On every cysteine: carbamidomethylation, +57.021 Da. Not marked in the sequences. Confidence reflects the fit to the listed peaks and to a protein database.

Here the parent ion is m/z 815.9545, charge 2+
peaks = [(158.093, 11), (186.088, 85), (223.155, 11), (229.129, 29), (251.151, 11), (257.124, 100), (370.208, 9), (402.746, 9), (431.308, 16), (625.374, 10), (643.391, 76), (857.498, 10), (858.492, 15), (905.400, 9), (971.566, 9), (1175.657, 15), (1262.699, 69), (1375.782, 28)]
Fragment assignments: y3 +RKK at 431.308, y5 +PD at 643.391, y7 +VD at 857.498, b2 +NA at 186.088, b3 +A at 257.124, b4 +I at 370.208, y5-H2O at 625.374, a2 at 158.093, a3 at 229.129
Rank 1: NAAISGFIVDPDRKK
Confidence in the match: very likely, 90%
Modified residues: none; Formula: C72H119N21O22; Monoisotopic mass: 1629.8839 Da; Explained intensity: 66%; Backbone bonds with an ion: 6 of 14; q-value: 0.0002; Neutral mass: 1629.894 Da; Stretches of unproven order: N1-A2, S5-I8, V9-D10, P11-D12, R13-K15

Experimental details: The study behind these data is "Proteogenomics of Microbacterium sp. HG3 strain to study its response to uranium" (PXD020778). The sample was prepared from Microbacterium sp. Conditions of this sample: strain: HG3. The protein sample was treated with trypsin for digestion. Tandem mass spectra were obtained on Q Exactive HF.